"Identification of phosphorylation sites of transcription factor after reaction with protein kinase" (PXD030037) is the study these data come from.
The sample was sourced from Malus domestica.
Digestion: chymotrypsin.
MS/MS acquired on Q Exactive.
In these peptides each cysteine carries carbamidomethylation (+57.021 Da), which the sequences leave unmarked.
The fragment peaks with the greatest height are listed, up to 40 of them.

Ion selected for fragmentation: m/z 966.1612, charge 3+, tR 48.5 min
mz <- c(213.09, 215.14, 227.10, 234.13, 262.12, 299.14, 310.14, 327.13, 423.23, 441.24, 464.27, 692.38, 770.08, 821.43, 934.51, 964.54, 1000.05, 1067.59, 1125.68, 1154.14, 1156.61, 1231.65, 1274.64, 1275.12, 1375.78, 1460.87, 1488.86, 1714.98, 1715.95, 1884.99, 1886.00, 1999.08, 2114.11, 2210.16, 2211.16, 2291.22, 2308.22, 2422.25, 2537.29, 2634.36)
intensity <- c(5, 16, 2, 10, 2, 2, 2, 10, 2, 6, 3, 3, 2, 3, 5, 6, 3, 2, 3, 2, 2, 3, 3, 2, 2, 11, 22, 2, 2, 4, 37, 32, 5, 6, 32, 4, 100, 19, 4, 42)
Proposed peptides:
1) NFPDNPPDIPGGRSLSPAEIQ(+0.98)VEAARF selected as M+1 | 0.90
Mods: deamidation on Q21
Molecular formula: C128H195N35O42
Calculated monoisotopic mass: 2894.4199 Da
Cleavages seen: 13 of 26
Ion assignments: y22 (2308.22), y25 (2634.36), y18 (1886.00), y21 (2211.16), y19 (1999.08), y23 (2422.25), internal PDN (327.13), a2 (234.13), y20 (2114.11), internal PD (213.09), y8 (934.51), y24 (2537.29), y6 (692.38), y4 (464.27), y19²⁺ (1000.05), y7 (821.43), y11 (1231.65), b2 (262.12), internal PPDI (423.23)